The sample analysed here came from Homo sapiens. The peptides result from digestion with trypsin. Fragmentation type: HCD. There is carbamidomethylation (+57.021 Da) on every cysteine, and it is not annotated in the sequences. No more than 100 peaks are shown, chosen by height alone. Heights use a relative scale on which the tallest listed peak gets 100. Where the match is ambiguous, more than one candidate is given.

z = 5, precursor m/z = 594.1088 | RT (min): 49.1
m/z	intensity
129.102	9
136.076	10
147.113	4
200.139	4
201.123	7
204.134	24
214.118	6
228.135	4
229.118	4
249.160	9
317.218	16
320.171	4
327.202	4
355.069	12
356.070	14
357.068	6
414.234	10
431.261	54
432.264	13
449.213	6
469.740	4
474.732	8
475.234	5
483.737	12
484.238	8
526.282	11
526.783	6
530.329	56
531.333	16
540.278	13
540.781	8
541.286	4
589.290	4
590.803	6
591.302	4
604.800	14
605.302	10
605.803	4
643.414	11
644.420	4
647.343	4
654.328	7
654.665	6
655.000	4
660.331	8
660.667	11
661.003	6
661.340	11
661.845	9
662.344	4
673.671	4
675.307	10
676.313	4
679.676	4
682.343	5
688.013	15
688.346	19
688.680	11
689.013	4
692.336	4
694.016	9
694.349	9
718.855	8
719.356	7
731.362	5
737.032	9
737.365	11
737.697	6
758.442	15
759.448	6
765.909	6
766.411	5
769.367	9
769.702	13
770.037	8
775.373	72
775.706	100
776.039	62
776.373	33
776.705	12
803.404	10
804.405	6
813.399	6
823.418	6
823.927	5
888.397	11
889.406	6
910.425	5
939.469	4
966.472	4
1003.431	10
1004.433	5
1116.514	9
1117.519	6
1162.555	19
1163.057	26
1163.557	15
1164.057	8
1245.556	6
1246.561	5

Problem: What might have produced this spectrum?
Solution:
1) YREPEKYIELDGDRLTTEDLVNLGK (confidence 99%)

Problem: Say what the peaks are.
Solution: 775.706 [b19(3+) isotope], 775.373 [b19(3+)], 776.039 [b19(3+) 2nd isotope], 530.329 [y5], 431.261 [y4], 776.373 [b19(3+) 3rd isotope], 1163.057 [b19(2+) isotope], 204.134 [y2], 1162.555 [b19(2+)], 531.333 [y5 isotope], 317.218 [y3], 1163.557 [b19(2+) 2nd isotope], 758.442 [y7], 604.800 [b9(2+)], 540.278 [b8(2+)], 432.264 [y4 isotope], 483.737 [b7(2+)], 643.414 [y6], 660.667 [b16(3+) isotope], 737.365 [b18(3+) isotope], 661.340 [b10(2+)], 803.404 [b6], 414.234 [y4-NH3], 605.302 [b9(2+) isotope], 136.076 [imm Y], 675.307 [b5], 694.349 [b17(3+) isotope], 129.102 [y1-H2O], 694.016 [b17(3+)], 737.032 [b18(3+)], 661.845 [b10(2+) isotope], 660.331 [b16(3+)], 1164.057 [b19(2+) 3rd isotope], 718.855 [b11(2+)], 474.732 [b7-H2O(2+)], 484.238 [int(EPEK)], 540.781 [b8(2+) isotope], 201.123 [int(LD-CO)], 719.356 [b11(2+) isotope], 759.448 [y7 isotope], 804.405 [b6 isotope], 765.909 [y14(2+)], 214.118 [int(VN)], 661.003 [b16(3+) 2nd isotope], 823.418 [y15(2+)], 449.213 [b3], 737.697 [b18(3+) 2nd isotope], 766.411 [y14(2+) isotope], 475.234 [b7-H2O(2+) isotope], 939.469 [b15(2+)], 200.139 [int(NL-CO)], 147.113 [y1], 966.472 [b7], 229.118 [int(LD)], 327.202 [int(LVN)], 228.135 [int(NL)], 605.803 [b9(2+) 2nd isotope], 676.313 [b5 isotope], 541.286 [b8(2+) 2nd isotope], 662.344 [b10(2+) 2nd isotope], 644.420 [y6 isotope], 320.171 [b2]

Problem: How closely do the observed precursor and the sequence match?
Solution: Computed m/z 594.1079, giving +1.5 ppm error.